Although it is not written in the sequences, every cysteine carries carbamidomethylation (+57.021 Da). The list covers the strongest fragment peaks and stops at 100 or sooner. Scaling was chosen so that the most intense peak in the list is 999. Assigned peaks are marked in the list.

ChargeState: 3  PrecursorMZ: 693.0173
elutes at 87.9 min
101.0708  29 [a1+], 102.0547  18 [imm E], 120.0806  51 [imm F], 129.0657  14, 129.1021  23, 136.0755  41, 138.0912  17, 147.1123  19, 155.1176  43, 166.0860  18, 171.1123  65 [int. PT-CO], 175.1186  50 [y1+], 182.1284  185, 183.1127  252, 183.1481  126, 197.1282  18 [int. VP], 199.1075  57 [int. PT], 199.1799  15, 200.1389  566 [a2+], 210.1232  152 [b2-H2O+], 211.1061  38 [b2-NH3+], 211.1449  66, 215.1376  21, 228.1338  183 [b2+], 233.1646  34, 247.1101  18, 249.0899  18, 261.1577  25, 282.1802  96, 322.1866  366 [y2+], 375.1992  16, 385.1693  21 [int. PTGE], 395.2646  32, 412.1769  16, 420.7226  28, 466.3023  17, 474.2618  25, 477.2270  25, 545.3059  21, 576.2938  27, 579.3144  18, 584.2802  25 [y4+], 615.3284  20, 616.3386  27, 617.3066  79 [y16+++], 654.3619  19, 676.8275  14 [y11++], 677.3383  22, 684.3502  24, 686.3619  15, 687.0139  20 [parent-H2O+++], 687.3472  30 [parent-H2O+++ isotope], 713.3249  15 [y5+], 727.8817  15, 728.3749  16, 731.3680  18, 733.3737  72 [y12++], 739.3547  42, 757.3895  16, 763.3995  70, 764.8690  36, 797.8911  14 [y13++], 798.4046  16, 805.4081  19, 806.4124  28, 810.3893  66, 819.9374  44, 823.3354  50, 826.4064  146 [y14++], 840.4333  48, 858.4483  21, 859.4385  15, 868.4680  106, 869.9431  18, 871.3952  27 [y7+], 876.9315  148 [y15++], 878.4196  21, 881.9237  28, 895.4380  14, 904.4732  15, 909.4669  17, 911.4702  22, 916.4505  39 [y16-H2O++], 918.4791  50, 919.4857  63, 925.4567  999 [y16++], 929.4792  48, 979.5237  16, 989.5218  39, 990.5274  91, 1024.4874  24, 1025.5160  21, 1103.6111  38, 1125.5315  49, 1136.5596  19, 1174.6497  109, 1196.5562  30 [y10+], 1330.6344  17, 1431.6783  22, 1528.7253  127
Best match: QVPTGEIRPVEGTEFDFR
ID confidence: 0.99
Mass error: +1.2 ppm
Explained intensity: 53%
Bond coverage: 12 of 17

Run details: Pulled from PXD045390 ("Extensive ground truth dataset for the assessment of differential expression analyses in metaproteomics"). Proteins were digested with trypsin. Peptides were fragmented with HCD and the spectra were recorded on Orbitrap Exploris 480.